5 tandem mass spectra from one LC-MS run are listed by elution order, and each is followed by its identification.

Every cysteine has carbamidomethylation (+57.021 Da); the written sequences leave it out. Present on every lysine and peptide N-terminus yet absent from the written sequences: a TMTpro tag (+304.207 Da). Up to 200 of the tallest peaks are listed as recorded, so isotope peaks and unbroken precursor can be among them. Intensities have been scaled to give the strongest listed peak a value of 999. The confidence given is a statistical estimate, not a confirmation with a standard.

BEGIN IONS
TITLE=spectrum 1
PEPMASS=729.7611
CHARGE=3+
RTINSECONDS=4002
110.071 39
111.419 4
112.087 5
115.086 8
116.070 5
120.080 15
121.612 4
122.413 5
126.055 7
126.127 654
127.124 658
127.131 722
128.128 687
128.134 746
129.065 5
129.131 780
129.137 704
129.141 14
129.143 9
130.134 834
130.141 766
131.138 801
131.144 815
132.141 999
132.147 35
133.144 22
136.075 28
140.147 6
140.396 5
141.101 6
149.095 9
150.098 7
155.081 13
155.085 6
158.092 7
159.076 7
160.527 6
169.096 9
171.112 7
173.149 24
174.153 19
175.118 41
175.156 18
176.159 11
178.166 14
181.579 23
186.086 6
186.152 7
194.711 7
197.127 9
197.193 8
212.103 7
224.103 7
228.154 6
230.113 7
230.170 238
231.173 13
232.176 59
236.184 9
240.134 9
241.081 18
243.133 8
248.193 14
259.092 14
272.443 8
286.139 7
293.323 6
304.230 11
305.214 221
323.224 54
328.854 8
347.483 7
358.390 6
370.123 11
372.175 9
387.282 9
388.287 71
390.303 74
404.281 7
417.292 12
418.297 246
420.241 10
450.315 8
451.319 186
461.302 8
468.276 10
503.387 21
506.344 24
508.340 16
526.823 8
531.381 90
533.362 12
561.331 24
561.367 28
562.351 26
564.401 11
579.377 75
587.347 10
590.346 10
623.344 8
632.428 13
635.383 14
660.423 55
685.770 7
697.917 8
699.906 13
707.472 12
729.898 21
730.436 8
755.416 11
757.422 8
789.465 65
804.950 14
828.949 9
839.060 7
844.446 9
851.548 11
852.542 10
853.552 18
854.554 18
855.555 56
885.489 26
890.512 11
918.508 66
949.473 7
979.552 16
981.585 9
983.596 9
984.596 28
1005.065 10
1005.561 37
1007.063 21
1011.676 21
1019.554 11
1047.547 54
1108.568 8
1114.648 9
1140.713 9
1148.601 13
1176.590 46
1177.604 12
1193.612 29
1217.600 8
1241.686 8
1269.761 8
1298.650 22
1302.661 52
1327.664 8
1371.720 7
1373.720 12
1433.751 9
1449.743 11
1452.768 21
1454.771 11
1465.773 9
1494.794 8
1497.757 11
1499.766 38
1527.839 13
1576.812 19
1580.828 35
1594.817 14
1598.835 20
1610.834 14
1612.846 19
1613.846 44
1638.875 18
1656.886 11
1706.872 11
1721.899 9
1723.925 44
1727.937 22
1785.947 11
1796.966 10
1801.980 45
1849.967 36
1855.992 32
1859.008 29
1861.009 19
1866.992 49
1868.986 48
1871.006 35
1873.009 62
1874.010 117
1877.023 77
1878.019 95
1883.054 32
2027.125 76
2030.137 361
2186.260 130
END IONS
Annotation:
451.319,y1 +K
579.377,y2 +Q
1011.676,y3 +K
506.344,y3 2+
1140.713,y4 +E
1269.761,y5 +E
635.383,y5 2+
699.906,y6 2+ +E
1527.839,y7 +E
1656.886,y8 +E
828.949,y8 2+
885.489,y9 2+ +I
418.297,b1 +L
531.381,b2 +I
660.423,b3 +E
789.465,b4 +E
918.508,b5 +E
1047.547,b6 +E
1176.590,b7 +E
804.950,b8 2+ +K
561.367,y2-H2O
562.351,y2-NH3
755.416,y7-H2O 2+
1638.875,y8-H2O
390.303,a1
503.387,a2
632.428,a3
890.512,a5
1019.554,a6
1148.601,a7
372.175,int. IEE
305.214,cleaved tag
126.127,reporter ion
127.124,reporter ion
127.131,reporter ion
128.128,reporter ion
128.134,reporter ion
129.131,reporter ion
129.137,reporter ion
129.141,reporter ion
129.143,reporter ion
130.134,reporter ion
130.141,reporter ion
131.138,reporter ion
131.144,reporter ion
132.141,reporter ion
132.147,reporter ion
133.144,reporter ion
Putative IDs:
1) LIEEEEEKQK [near certain, 99%]
Monoisotopic mass: 2186.2616 Da

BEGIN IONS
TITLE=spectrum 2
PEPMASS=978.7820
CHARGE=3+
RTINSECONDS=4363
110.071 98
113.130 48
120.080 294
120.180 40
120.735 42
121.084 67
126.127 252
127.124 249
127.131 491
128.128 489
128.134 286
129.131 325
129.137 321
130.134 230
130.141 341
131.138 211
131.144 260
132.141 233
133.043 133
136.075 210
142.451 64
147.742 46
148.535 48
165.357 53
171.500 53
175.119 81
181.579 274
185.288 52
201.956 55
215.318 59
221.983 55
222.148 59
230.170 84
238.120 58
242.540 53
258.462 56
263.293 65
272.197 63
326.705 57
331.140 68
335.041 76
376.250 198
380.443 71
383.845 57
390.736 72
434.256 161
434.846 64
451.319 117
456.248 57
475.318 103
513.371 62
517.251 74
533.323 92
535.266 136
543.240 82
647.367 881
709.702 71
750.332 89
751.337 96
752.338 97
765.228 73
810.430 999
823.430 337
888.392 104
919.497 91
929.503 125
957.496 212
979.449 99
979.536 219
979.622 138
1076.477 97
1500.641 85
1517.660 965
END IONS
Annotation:
175.119,y1 +R
535.266,y4 +SLC
751.337,y6 +SE
888.392,y7 +H
1076.477,y9 +TS
1517.660,y14
376.250,b1 +A
475.318,b2 +V
647.367,b4 +GD
810.430,b5 +Y
957.496,b6 +F
517.251,y4-H2O
1500.641,y14-NH3
750.332,y14-H2O 2+
929.503,a6
543.240,int. PGTGET
110.071,immonium H
120.080,immonium F
133.043,immonium C(cam)
136.075,immonium Y
126.127,reporter ion
127.124,reporter ion
127.131,reporter ion
128.128,reporter ion
128.134,reporter ion
129.131,reporter ion
129.137,reporter ion
130.134,reporter ion
130.141,reporter ion
131.138,reporter ion
131.144,reporter ion
132.141,reporter ion
121.084,immonium F 13C
Putative IDs:
1) AVGDYFGGSCVPGTGETSHSESLCR [very likely, 90%]
Monoisotopic mass: 2933.3245 Da

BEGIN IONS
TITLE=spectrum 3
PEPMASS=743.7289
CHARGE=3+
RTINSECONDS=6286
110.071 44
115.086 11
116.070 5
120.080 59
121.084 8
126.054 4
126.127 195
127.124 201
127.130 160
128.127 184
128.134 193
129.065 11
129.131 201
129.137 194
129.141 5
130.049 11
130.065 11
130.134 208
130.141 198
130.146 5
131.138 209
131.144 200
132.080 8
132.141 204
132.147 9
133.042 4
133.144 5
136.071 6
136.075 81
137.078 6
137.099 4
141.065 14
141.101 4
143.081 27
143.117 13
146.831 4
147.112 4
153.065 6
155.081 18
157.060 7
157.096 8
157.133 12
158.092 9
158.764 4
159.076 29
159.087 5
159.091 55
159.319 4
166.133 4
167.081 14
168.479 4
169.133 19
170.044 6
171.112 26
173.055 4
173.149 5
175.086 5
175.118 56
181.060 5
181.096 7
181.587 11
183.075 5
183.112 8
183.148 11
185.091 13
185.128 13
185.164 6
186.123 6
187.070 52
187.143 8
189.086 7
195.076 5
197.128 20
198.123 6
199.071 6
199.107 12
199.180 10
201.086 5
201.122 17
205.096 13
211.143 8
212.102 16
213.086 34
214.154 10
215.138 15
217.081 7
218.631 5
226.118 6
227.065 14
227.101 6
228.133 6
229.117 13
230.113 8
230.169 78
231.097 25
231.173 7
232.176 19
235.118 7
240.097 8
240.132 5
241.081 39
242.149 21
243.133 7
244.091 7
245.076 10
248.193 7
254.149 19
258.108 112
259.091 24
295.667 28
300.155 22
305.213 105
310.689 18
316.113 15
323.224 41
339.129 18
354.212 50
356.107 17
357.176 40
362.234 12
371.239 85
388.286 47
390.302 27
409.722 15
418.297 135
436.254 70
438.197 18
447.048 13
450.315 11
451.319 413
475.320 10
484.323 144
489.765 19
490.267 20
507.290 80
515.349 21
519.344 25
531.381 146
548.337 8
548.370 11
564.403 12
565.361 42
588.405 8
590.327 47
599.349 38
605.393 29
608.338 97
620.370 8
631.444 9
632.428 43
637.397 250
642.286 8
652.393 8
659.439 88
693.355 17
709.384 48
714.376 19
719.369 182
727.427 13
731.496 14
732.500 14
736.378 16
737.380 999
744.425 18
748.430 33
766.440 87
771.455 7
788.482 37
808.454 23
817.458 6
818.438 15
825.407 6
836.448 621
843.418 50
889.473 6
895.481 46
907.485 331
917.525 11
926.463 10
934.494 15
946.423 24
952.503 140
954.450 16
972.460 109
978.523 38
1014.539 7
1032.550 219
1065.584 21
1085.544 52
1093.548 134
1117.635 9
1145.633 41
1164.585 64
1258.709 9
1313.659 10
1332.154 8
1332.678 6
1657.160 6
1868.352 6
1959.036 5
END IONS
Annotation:
451.319,y1 +K
637.397,y2 +W
766.440,y3 +E
895.481,y4 +E
952.503,y5 +G
1065.584,y6 +L
436.254,b1 +M
507.290,b2 +A
608.338,b3 +T
737.380,b4 +E
836.448,b5 +V
907.485,b6 +A
978.523,b7 +A
1093.548,b8 +D
1164.585,b9 +A
620.370,y2-NH3
310.689,y2-NH3 2+
748.430,y3-H2O
934.494,y5-H2O
590.327,b3-H2O
719.369,b4-H2O
818.438,b5-H2O
889.473,b6-H2O
709.384,a4
808.454,a5
115.086,int. AA-CO
143.081,int. AA
143.117,int. VA-CO
157.133,int. AL-CO
159.076,int. AD-CO
171.112,int. VA
185.128,int. AL
187.070,int. AD
201.122,int. EV-CO
213.086,int. TE-H2O
229.117,int. EV
231.097,int. TE
241.081,int. EE-H2O
242.149,int. VAA
258.108,int. AAD
259.091,int. EE
300.155,int. EVA
316.113,int. GEE
357.176,int. VAAD
159.091,immonium W
305.213,cleaved tag
126.127,reporter ion
127.124,reporter ion
127.130,reporter ion
128.127,reporter ion
128.134,reporter ion
129.131,reporter ion
129.137,reporter ion
129.141,reporter ion
130.134,reporter ion
130.141,reporter ion
130.146,reporter ion
131.138,reporter ion
131.144,reporter ion
132.141,reporter ion
132.147,reporter ion
133.144,reporter ion
Putative IDs:
1) MATEVAADALGEEWK [near certain, 99%]
Monoisotopic mass: 2228.1644 Da

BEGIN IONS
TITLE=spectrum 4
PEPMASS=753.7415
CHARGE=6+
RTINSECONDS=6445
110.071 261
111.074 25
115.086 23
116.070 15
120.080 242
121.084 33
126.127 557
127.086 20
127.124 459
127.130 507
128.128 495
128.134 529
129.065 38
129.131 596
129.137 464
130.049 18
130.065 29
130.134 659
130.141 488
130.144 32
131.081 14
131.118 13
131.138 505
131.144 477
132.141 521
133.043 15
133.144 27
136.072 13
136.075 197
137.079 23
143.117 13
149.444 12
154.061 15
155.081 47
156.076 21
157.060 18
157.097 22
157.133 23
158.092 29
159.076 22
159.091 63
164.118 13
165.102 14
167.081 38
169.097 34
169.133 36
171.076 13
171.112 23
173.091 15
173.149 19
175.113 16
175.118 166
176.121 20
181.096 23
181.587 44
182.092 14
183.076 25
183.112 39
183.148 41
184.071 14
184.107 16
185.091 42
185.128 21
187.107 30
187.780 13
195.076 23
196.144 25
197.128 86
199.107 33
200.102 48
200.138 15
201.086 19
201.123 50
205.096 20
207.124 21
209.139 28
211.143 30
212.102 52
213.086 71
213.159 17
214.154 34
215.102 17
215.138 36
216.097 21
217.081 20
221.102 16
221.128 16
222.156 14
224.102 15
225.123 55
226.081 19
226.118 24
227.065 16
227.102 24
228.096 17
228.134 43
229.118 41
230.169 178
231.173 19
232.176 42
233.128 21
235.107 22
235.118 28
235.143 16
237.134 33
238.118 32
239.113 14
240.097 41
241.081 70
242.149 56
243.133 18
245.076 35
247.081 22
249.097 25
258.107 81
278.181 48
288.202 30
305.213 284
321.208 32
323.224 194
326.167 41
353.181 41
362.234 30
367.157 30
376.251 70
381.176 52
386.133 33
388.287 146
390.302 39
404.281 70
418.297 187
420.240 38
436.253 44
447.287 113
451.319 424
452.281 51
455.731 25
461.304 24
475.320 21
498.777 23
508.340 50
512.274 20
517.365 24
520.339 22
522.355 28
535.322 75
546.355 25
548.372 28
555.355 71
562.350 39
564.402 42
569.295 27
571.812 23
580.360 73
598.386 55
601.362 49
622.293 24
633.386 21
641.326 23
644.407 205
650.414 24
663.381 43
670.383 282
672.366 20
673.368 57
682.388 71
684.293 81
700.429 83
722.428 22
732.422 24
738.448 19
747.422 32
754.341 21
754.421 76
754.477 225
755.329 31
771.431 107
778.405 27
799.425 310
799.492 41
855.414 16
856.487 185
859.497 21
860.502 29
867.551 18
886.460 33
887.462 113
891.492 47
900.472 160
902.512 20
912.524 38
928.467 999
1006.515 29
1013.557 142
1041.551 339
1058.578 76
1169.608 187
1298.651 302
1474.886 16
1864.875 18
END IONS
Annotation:
175.118,y1 +R
288.202,y2 +L
644.407,y6
856.487,y8 +PD
1474.886,y11 +VSK
902.512,y14 2+ +DVD
682.388,y16 3+ +QI
418.297,b1 +L
555.355,b2 +H
278.181,b2 2+
670.383,b3 +D
799.425,b4 +E
928.467,b5 +E
1041.551,b6 +I
1169.608,b7 +Q
1298.651,b8 +E
158.092,y1-NH3
455.731,b5-H2O 2+
512.274,b6-H2O 2+
390.302,a1
771.431,a4
900.472,a5
1013.557,a6
155.081,int. TA-H2O
157.133,int. AL-CO
169.097,int. VS-H2O
173.091,int. TA
185.091,int. PD-CO
185.128,int. AL
187.107,int. VS
197.128,int. LT-H2O
200.102,int. QA
200.138,int. VQ-CO
201.123,int. ID-CO
209.139,int. HV-CO
213.086,int. PD
214.154,int. IQ-CO
215.102,int. DV
215.138,int. LT
217.081,int. DE-CO
225.123,int. EI-H2O
227.065,int. DE-H2O
228.134,int. VQ
229.118,int. ID
237.134,int. HV
240.097,int. QE-H2O
242.149,int. IQ
243.133,int. EI
245.076,int. DE
258.107,int. QE
520.339,int. SK
569.295,int. PDLTAA
732.422,int. SKPD
110.071,immonium H
305.213,cleaved tag
126.127,reporter ion
127.124,reporter ion
127.130,reporter ion
128.128,reporter ion
128.134,reporter ion
129.131,reporter ion
129.137,reporter ion
130.134,reporter ion
130.141,reporter ion
130.144,reporter ion
131.138,reporter ion
131.144,reporter ion
132.141,reporter ion
133.144,reporter ion
111.074,immonium H 13C
176.121,y1 13C
Putative IDs:
1) LHDEEIQELQAQIQEQHVQIDVDVSKPDLTAALR [very likely, 90%]
Monoisotopic mass: 4516.4059 Da

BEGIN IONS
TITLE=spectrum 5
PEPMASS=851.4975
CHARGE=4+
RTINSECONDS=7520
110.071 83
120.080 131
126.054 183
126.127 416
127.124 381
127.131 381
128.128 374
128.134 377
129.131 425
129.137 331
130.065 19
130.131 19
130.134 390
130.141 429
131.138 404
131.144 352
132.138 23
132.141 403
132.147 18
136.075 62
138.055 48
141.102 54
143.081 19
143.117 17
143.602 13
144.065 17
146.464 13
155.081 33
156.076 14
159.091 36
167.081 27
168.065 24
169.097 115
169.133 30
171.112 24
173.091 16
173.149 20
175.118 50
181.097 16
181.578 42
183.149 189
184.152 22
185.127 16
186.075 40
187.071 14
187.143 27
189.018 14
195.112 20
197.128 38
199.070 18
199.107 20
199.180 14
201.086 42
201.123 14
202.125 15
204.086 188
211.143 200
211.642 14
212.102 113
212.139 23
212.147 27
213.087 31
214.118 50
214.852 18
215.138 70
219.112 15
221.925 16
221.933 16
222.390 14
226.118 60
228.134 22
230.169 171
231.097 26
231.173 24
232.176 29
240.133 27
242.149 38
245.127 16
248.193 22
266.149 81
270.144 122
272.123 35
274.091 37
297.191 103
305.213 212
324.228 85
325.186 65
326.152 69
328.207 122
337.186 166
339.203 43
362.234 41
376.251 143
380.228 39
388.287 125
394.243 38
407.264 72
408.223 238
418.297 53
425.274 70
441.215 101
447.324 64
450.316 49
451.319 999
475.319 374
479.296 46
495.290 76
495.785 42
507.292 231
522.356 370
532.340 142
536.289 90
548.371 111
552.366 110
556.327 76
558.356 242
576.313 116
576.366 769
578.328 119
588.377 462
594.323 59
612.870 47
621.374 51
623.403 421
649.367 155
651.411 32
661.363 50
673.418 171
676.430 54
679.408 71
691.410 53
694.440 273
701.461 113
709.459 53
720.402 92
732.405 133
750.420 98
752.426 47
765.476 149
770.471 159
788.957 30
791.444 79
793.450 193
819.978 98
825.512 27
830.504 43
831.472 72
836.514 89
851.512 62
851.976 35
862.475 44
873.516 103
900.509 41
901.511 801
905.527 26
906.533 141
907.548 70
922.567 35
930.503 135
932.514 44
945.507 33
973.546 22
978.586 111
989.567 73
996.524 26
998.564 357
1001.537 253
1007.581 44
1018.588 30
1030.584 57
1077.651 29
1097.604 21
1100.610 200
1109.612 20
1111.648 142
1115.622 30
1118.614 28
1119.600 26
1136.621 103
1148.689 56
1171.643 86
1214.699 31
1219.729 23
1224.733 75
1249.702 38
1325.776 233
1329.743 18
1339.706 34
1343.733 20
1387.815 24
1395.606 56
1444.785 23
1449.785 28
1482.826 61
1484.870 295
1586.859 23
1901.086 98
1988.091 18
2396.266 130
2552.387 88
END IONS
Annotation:
451.319,y1 +K
522.356,y2 +A
623.403,y3 +T
694.440,y4 +A
765.476,y5 +A
836.514,y6 +A
907.548,y7 +A
978.586,y8 +A
1077.651,y9 +V
1148.689,y10 +A
1219.729,y11 +A
1387.815,y13 +PA
1484.870,y14 +P
376.251,b1 +A
475.319,b2 +V
576.366,b3 +T
673.418,b4 +P
770.471,b5 +P
901.511,b6 +M
998.564,b7 +P
1111.648,b8 +L
1224.733,b9 +L
1325.776,b10 +T
676.430,y4-H2O
1030.584,y21-H2O 2+
558.356,b3-H2O
1901.086,b17-H2O
447.324,a2
548.371,a3
873.516,a6
141.102,int. PA-CO
143.081,int. AA
143.117,int. GL-CO
155.081,int. PG
169.097,int. PA
171.112,int. GL
173.091,int. AT
181.097,int. TP-H2O
183.149,int. PL-CO
187.143,int. LT-CO
195.112,int. PP
197.128,int. LT-H2O
199.107,int. TP
201.123,int. VT
211.143,int. PL
212.102,int. PGG
214.118,int. AAA
215.138,int. LT
228.134,int. GGL
240.133,int. PAA
242.149,int. AAV
266.149,int. PPA
270.144,int. TPA
324.228,int. PLL
325.186,int. PGGL
326.152,int. PPM
337.186,int. PPAA
408.223,int. PPAAA
425.274,int. PLLT
507.292,int. PPAAAV
536.289,int. PPMPL
305.213,cleaved tag
126.127,reporter ion
127.124,reporter ion
127.131,reporter ion
128.128,reporter ion
128.134,reporter ion
129.131,reporter ion
129.137,reporter ion
130.131,reporter ion
130.134,reporter ion
130.141,reporter ion
131.138,reporter ion
131.144,reporter ion
132.138,reporter ion
132.141,reporter ion
132.147,reporter ion
184.152,int. PL-CO 13C
Putative IDs:
1) AVTPPMPLLTPATPGGLPPAAAVAAAAATAK [near certain, 99%]
Monoisotopic mass: 3401.9606 Da

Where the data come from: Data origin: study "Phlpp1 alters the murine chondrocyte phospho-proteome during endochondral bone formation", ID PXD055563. Organism: Mus musculus. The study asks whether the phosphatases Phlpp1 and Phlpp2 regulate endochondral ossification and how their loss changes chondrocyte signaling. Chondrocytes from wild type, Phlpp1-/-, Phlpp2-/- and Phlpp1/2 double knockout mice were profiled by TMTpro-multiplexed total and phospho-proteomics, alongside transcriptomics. Sample conditions: material: chondrocytes; extract: total protein (unenriched); fraction: 11. Protease for the digest: trypsin. The instrument was Orbitrap Fusion Lumos.